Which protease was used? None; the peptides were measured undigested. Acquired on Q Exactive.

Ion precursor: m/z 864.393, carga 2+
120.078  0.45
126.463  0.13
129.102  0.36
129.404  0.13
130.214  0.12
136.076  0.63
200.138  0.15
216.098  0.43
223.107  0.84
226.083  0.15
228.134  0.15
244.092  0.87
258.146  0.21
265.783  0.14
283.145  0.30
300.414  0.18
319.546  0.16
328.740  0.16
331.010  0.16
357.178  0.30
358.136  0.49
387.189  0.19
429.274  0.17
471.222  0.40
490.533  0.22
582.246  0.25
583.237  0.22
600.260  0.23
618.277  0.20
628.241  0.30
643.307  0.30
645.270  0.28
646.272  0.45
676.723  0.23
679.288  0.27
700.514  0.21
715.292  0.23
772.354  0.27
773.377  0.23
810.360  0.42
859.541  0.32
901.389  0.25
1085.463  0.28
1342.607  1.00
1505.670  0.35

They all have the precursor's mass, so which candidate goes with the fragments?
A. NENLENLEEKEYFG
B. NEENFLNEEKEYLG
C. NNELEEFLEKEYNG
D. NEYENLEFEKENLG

A fits best.

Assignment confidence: 99%
Identified fragments: 120.078 [imm. F], 136.076 [imm. Y], 200.138 [NL-CO internal], 216.098 [a2], 223.107 [y2], 226.083 [b2-H2O], 228.134 [NL internal], 244.092 [b2], 258.146 [EK internal], 357.178 [ENL internal], 358.136 [b3], 387.189 [EEK internal], 471.222 [b4], 582.246 [b5-H2O], 583.237 [b5-NH3], 600.260 [b5], 643.307 [y5], 772.354 [y6], 810.360 [b7-NH3], 901.389 [y7], 1085.463 [b9], 1342.607 [b11], 1505.670 [b12]